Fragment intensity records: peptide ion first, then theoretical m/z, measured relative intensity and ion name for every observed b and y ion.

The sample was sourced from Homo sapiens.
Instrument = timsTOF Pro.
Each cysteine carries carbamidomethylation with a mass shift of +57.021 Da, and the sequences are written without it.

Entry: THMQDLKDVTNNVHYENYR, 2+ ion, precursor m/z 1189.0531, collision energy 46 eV
452.225;390 <y3>
581.268;373 <y4>
854.419;339 <b7>
881.390;1000 <y6>
969.446;186 <b8>
1169.562;627 <b10>

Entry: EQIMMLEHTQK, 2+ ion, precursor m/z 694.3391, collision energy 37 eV
258.108;442 <b2>
275.171;340 <y2>
371.193;359 <b3>
376.219;539 <y3>
502.233;481 <b4>
513.278;391 <y4>
633.273;64 <b5>
642.321;321 <y5>
746.358;135 <b6>
755.405;692 <y6>
886.445;1000 <y7>
1012.459;160 <b8>
1017.486;301 <y8>
1130.570;365 <y9>
1241.565;244 <b10>

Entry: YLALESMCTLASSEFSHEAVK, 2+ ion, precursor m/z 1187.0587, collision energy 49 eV
246.181;814 <y2>
277.155;571 <b2>
317.218;686 <y3>
348.192;471 <b3>
446.261;671 <y4>
461.276;386 <b4>
583.320;157 <y5>
590.318;329 <b5>
670.352;786 <y6>
677.350;186 <b6>
808.391;143 <b7>
817.420;314 <y7>
946.463;300 <y8>
968.422;1000 <b8>
1033.495;400 <y9>
1069.469;314 <b9>
1120.527;143 <y10>
1191.564;343 <y11>
1253.590;571 <b11>
1340.622;157 <b12>

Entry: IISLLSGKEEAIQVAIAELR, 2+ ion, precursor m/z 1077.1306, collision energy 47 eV
227.175;726 <b2>
288.203;425 <y2>
314.207;973 <b3>
427.292;452 <b4>
488.283;589 <y4>
540.376;1000 <b5>
601.367;411 <y5>
627.408;178 <b6>
672.404;219 <y6>
771.472;521 <y7>
812.524;589 <b8>
899.531;575 <y8>
941.567;164 <b9>
1012.615;343 <y9>
1070.609;1000 <b10>
1083.652;891 <y10>
1212.695;575 <y11>
1341.737;151 <y12>
1526.854;343 <y14>

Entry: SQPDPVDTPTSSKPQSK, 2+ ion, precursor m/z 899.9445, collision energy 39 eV
216.098;179 <b2>
313.151;252 <b3>
362.203;447 <y3>
428.178;89 <b4>
459.256;1000 <y4>
525.230;342 <b5>
587.351;821 <y5>
624.299;415 <b6>
739.326;317 <b7>
761.415;89 <y7>
840.373;382 <b8>
862.463;276 <y8>
959.516;301 <y9>
1038.474;374 <b10>
1060.563;528 <y10>
1175.590;187 <y11>
1371.711;171 <y13>
1583.791;195 <y15>

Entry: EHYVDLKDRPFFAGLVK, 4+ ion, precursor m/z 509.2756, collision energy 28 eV
208.647;110 <y4++>
246.181;308 <y2>
267.109;396 <b2>
379.179;242 <b6++>
416.287;121 <y4>
430.172;417 <b3>
443.227;121 <b7++>
487.324;341 <y5>
500.740;286 <b8++>
529.241;428 <b4>
575.324;374 <y10++>
578.791;396 <b9++>
627.317;121 <b10++>
634.392;110 <y6>
639.372;494 <y11++>
644.267;1000 <b5>
695.914;659 <y12++>
753.427;561 <y13++>
757.352;121 <b6>
774.386;253 <b12++>
838.415;374 <b14++>

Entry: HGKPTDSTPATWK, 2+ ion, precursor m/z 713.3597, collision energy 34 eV
323.183;606 <b3>
333.192;636 <y2>
420.235;586 <b4>
434.240;303 <y3>
505.277;697 <y4>
521.283;424 <b5>
602.330;748 <y5>
636.310;1000 <b6>
703.377;586 <y6>
790.409;707 <y7>
824.390;404 <b8>
1093.527;737 <b11>
1103.537;970 <y10>
1231.632;455 <y11>
1288.653;364 <y12>

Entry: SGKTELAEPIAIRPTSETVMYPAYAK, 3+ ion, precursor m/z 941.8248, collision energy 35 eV
273.156;471 <b3>
374.203;96 <b4>
452.250;1000 <y4>
503.246;308 <b5>
549.295;664 <b11++>
549.303;269 <y5>
616.330;452 <b6>
683.888;558 <b13++>
687.367;404 <b7>
807.403;221 <y14++>
816.410;635 <b8>
863.945;106 <y15++>
899.464;279 <y16++>
942.475;461 <y8>
1004.532;385 <y18++>
1026.547;289 <b10>
1056.554;635 <b20++>
1069.054;106 <y19++>
1104.572;279 <y20++>
1161.114;336 <y21++>
1210.668;279 <b12>
1222.130;240 <b23++>
1276.159;260 <y23++>
1340.207;260 <y24++>

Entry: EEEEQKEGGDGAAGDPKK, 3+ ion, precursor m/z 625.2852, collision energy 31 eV
372.261;661 <y3>
458.230;571 <y10++>
615.310;1000 <y13++>
615.346;821 <y6>
743.405;589 <y8>
858.432;946 <y9>
902.374;375 <b7>